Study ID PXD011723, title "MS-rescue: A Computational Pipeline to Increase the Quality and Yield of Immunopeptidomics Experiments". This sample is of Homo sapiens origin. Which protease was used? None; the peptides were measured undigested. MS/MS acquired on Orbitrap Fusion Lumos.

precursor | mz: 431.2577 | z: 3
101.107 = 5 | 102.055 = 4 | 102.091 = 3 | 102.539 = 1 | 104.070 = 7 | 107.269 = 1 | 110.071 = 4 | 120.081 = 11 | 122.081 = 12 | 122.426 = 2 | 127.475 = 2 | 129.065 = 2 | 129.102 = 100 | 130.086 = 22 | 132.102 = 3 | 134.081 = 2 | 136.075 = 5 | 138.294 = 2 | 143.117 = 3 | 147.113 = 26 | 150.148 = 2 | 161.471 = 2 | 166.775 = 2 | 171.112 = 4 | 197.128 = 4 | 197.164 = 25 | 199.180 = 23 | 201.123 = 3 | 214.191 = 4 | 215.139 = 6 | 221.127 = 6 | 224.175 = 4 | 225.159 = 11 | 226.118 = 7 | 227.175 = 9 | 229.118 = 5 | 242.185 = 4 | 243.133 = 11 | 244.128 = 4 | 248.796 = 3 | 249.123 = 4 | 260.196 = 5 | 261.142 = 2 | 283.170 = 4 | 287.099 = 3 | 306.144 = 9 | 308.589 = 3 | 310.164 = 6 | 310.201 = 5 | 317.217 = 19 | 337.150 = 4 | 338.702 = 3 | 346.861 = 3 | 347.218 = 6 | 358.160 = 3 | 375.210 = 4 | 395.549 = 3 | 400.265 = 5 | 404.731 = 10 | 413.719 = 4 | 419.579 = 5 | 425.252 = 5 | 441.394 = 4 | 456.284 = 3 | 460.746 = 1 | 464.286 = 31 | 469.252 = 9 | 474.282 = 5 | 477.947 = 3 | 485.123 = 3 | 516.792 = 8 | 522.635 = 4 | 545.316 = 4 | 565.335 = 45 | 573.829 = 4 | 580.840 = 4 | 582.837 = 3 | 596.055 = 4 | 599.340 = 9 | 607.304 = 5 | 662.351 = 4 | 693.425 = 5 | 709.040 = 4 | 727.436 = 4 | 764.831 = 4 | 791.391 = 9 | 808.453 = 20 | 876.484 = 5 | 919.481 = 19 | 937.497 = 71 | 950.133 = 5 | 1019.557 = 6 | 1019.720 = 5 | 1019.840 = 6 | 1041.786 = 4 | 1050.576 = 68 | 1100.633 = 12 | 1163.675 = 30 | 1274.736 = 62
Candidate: KIIEDKTFGLK
How sure: very high, 99%
Molecular formula: C60H102N14O17 | Calculated mass: 1290.7547 Da | Precursor mass error: -2.7 ppm | Backbone bonds with an ion: 10 of 10 | From protein: Zinc finger CCCH domain-containing protein 15 (ZC3H15, Q8WU90) | Position in protein: 22-32 | Organism: Homo sapiens | Neutral mass: 1290.751 Da
Fragment assignments: 101.11 is a1, 102.06 is immonium E, 120.08 is immonium F, 129.10 is y1-H2O, 130.09 is y1-NH3, 143.12 is int GL-CO, 147.11 is y1, 171.11 is int GL, 199.18 is int II-CO, 214.19 is a2, 215.14 is int IE-CO, 221.13 is int TF-CO, 224.18 is b2-H2O, 225.16 is b2-NH3, 227.18 is int II, 242.19 is b2, 243.13 is int IE, 244.13 is int DK, 249.12 is int TF, 260.20 is y2, 283.17 is y5++, 306.14 is int TFG, 317.22 is y3, 338.70 is y6-NH3++, 347.22 is y6++, 358.16 is int IED, 404.73 is y7++, 425.25 is p-H2O+++, 460.75 is y8-NH3++, 464.29 is y4, 469.25 is y8++, 516.79 is b9++, 565.34 is y5, 573.83 is y10-NH3++, 599.34 is b5, 693.43 is y6, 727.44 is b6, 808.45 is y7, 919.48 is y8-H2O, 937.50 is y8, 1050.58 is y9, 1163.68 is y10